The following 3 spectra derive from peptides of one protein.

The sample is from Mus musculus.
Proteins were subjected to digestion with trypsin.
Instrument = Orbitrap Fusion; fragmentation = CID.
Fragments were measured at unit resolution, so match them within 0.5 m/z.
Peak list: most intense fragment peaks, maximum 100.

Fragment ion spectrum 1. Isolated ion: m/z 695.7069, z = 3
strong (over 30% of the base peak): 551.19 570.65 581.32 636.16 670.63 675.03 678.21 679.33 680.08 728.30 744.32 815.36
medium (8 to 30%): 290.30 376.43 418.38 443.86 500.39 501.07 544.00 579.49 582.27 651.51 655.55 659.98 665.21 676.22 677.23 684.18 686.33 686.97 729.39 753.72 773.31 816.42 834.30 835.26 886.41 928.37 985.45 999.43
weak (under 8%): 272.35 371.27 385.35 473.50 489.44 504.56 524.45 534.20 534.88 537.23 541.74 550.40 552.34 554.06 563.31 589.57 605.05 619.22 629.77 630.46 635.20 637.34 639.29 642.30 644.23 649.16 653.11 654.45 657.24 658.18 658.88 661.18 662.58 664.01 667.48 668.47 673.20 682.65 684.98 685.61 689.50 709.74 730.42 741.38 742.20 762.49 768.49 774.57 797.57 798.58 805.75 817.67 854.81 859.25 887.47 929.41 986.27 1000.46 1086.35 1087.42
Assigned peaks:
443.86	b6++
500.39	b7++
544.00	y9++
551.19	b8++
579.49	b9++
581.32	y4
582.27	y4 M+1
636.16	b10++
670.63	b11-H2O++
679.33	b11++
728.30	y5
729.39	y5 M+1
773.31	b5
815.36	y6
816.42	y6 M+1
834.30	b13++
886.41	b6
887.47	b6 M+1
928.37	y7
929.41	y7 M+1
985.45	y8
986.27	y8 M+1
999.43	b7
1000.46	b7 M+1
Candidates:
  (tmt)-VTDVELITGLSFYQDR (confidence 0.99)

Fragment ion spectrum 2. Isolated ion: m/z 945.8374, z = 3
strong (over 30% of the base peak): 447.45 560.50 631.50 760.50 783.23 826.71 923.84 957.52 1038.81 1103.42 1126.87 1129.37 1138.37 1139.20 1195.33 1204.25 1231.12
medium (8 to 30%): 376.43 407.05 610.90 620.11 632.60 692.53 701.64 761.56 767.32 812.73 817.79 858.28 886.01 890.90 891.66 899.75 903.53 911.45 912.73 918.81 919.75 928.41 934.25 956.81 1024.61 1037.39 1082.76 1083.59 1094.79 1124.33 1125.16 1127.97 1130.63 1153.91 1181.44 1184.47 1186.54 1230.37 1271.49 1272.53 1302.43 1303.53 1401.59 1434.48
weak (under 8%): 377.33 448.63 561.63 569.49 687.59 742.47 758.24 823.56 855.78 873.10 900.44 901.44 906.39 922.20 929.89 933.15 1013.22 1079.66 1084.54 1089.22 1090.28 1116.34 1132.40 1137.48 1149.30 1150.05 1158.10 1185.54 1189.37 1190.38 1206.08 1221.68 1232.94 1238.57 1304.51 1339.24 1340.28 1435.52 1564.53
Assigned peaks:
376.43	y1
377.33	y1 M+1
407.05	b5++
447.45	y2
448.63	y2 M+1
560.50	y3
561.63	y3 M+1
569.49	b8++
620.11	b9++
631.50	y4
632.60	y4 M+1
692.53	b10-H2O++
701.64	b10++
760.50	y5
761.56	y5 M+1
783.23	b11++
812.73	b5
826.71	b12++
923.84	y6
1038.81	b15++
1103.42	b16++
1138.37	b17++
1195.33	b18++
Candidates:
  (tmt)-LRPTDVPETYYSFNYEALAK(tmt) (confidence 0.99)

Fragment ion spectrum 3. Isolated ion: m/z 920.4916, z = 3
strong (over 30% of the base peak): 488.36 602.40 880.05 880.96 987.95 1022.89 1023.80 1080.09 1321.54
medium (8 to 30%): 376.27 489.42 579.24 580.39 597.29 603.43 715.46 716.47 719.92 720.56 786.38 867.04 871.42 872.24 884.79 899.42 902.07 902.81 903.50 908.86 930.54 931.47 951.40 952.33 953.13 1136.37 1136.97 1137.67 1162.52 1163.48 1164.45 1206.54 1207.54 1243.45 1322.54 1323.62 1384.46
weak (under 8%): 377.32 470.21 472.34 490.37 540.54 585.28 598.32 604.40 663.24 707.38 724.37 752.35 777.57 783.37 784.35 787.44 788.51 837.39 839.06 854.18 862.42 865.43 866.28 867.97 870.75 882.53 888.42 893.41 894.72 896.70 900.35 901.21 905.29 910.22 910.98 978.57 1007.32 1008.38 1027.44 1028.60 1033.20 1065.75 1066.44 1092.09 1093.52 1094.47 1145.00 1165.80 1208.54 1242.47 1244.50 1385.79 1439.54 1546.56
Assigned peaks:
470.21	y4-H2O
472.34	b2
488.36	y4
489.42	y4 M+1
585.28	y5-NH3
602.40	y5
603.43	y5 M+1
715.46	y6
716.47	y6 M+1
719.92	y12++
777.57	y13++
783.37	b5
786.38	y7
787.44	y7 M+1
867.04	b12++
899.42	y8
900.35	y8 M+1
930.54	b6
931.47	b6 M+1
987.95	b14++
1022.89	b15++
1027.44	y9
1028.60	y9 M+1
1080.09	b16++
1093.52	b7
1094.47	b7 M+1
1136.97	b17++
1206.54	b8
1207.54	b8 M+1
1321.54	b9
1322.54	b9 M+1
Candidates:
  (tmt)-IEPLTFYLDPQWQLALNPSER (confidence 0.99)

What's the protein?
Ectonucleotide pyrophosphatase/phosphodiesterase family member 1 (Enpp1, P06802).

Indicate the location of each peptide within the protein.
LRPTDVPETYYSFNYEALAK (439-458), IEPLTFYLDPQWQLALNPSER (489-509), VTDVELITGLSFYQDR (870-885).

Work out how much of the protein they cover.
Sequence coverage: 57/906 residues, 6%.